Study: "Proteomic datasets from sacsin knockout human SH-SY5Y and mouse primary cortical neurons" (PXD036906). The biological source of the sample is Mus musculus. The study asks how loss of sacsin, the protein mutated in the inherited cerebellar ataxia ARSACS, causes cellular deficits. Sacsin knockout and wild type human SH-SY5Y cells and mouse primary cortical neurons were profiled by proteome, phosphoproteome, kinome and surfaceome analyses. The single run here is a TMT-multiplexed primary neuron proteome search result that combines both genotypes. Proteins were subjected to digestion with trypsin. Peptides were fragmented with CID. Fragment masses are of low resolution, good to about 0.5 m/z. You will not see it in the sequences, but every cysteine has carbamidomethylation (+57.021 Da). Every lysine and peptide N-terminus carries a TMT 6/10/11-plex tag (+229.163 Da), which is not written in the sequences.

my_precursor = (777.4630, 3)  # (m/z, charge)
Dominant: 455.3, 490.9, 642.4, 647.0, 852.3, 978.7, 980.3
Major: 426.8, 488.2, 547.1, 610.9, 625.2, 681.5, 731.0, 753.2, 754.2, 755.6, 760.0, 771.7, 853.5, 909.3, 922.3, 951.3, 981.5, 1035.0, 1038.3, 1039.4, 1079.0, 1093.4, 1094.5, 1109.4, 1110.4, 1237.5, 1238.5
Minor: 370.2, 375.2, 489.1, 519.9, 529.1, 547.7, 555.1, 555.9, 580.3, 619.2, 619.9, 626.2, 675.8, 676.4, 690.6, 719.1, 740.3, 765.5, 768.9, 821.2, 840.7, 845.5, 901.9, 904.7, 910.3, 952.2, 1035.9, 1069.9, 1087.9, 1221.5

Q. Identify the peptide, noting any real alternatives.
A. LGELPLGALQASVVQHLLSR [very strong, 99%]

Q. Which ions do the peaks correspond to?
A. 647.0 [b11++], 852.3 [y7 or b6], 980.3 [b8], 978.7 [b17++], 981.5 [b8 iso1], 1038.3 [y9], 853.5 [b15++], 625.2 [y5], 753.2 [y6], 922.3 [b16++], 1039.4 [y9 iso1], 1109.4 [y10], 1093.4 [b9], 1110.4 [y10 iso1], 1094.5 [b9 iso1], 951.3 [y8], 488.2 [y4], 1035.0 [b18++], 909.3 [b7], 426.8 [y7++ or b6++], 754.2 [y6 iso1], 1237.5 [y11], 626.2 [y5 iso1], 952.2 [y8 iso1], 529.1 [b3], 375.2 [y3], 555.1 [y10++], 1221.5 [b10], 1069.9 [b19-NH3++ or b19-H2O++], 675.8 [y12++], 910.3 [b7 iso1], 619.2 [y11++], 489.1 [y4 iso1], 901.9 [y17++]

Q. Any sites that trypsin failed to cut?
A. None present.